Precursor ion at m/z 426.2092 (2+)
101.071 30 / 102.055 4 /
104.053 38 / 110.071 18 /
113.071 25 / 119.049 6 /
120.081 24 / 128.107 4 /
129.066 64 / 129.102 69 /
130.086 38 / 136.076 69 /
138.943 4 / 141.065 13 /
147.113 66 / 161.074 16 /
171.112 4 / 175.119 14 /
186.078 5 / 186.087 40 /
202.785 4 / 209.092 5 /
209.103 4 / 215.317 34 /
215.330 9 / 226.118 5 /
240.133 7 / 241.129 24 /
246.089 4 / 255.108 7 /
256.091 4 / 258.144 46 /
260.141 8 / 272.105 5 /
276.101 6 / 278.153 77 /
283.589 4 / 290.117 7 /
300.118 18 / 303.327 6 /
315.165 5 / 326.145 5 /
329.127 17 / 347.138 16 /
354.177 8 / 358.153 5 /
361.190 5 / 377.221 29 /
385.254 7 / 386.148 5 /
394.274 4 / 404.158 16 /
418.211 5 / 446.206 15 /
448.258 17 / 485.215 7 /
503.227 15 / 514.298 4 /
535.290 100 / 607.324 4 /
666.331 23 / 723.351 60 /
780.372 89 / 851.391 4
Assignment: AGGMSAVMK
Match probability: 99%
Modified residues: none; Backbone bonds with an ion: 8 of 8; Protein: Dihydroxy-acid dehydratase (ilvD, B9L6Y0); Precursor neutral mass: 850.404 Da
Explained peaks: a2 = 101.071; imm. M = 104.053; b2 = 129.066; y1-H2O = 129.102; y1-NH3 = 130.086; y1 = 147.113; internal-AV = 171.112; b3 = 186.087; internal-SAV-H2O = 240.133; internal-GGM = 246.089; internal-SAV = 258.144; y2-H2O = 260.141; internal-MSA-H2O = 272.105; internal-GMS = 276.101; y2 = 278.153; internal-MSA = 290.117; internal-GMSA = 347.138; y3 = 377.221; b5-H2O = 386.148; b5 = 404.158; y4 = 448.258; y5 = 535.290; y6 = 666.331; y7 = 723.351; y8 = 780.372

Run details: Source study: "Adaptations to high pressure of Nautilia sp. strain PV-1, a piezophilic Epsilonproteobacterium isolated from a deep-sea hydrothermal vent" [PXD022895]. The sample was obtained from Nautilia sp. PV-1. Cells lysed in Laemmli buffer with sonication and urea, SDS-PAGE gel bands trypsin-digested, peptides desalted on a precolumn and separated on a 75 µm nano column; label-free spectral counting on Q Exactive HF with nanoelectrospray. Recorded for this sample: strain: PV-1; material: cells; genome: NZ_CP026530. Protease: trypsin. Data were collected on Q Exactive HF.